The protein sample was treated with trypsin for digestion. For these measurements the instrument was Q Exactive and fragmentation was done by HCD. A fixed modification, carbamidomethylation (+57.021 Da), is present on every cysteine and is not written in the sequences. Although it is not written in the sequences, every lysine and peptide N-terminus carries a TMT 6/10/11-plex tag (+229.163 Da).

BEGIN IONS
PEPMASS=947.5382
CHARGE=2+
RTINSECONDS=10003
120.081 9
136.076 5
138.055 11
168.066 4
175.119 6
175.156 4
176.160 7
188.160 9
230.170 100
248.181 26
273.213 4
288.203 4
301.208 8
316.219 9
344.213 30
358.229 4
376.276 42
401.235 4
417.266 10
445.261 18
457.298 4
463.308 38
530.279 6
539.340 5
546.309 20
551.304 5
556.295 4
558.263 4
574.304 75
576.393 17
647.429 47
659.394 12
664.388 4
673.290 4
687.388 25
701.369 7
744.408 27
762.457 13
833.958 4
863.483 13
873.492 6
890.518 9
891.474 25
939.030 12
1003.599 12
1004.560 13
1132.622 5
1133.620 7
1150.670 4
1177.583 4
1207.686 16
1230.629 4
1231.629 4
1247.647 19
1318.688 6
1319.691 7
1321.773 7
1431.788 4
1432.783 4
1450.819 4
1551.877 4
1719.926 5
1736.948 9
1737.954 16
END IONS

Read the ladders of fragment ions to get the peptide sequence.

The precursor appears at m/z 947.5382 with charge 2+; its neutral mass is 1893.062 Da.

Start at 19.018 (water plus a proton) and follow the y series from the C-terminus:
y1 376.276: +357.258 = K(+229.16)
y2 463.308: +87.032 = S
y3 576.393: +113.085 = L/I
y4 647.429: +71.036 = A
y5 762.457: +115.028 = D
y6 890.518: +128.061 = Q
y7 1003.599: +113.081 = L/I
y8 1150.670: +147.071 = F
y9 1207.686: +57.016 = G
Last y ion to MH+: 686.38 = unidentified residues

b-ion series, N-terminus onward, starting at 1.007 (a proton):
b1 344.213: +343.206 = N with the terminal +229.16
b2 445.261: +101.048 = T
b3 574.304: +129.043 = E
b4 687.388: +113.084 = L/I
b5 744.408: +57.020 = G
b6 891.474: +147.066 = F
b7 1004.560: +113.086 = L/I
b8 1132.622: +128.062 = Q
b9 1247.647: +115.025 = D
b10 1318.688: +71.041 = A
The whole peptide (MH+ - H2O) lies 557.37 above the last b ion, matching unidentified residues

The sequence assigned to this spectrum is NTEIGFLQDALSK, and its computed mass is 1893.061 Da. The ladders do not distinguish L from I.

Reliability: near certain, 99%
Annotation: 376.276 y1; 463.308 y2; 576.393 y3; 647.429 y4; 762.457 y5; 890.518 y6; 1003.599 y7; 1150.670 y8; 1207.686 y9; 344.213 b1; 445.261 b2; 574.304 b3; 687.388 b4; 744.408 b5; 891.474 b6; 1004.560 b7; 1132.622 b8; 1247.647 b9; 1318.688 b10; 873.492 y6-NH3; 1432.783 y11-NH3; 556.295 b3-H2O; 1230.629 b9-NH3; 316.219 a1; 417.266 a2; 546.309 a3; 659.394 a4; 863.483 a6; 939.030 p-NH3^2; 120.081 imm. F; 230.170 cleaved tag; 1133.620 b8 M+1; 1231.629 b9-NH3 M+1; 1319.691 b10 M+1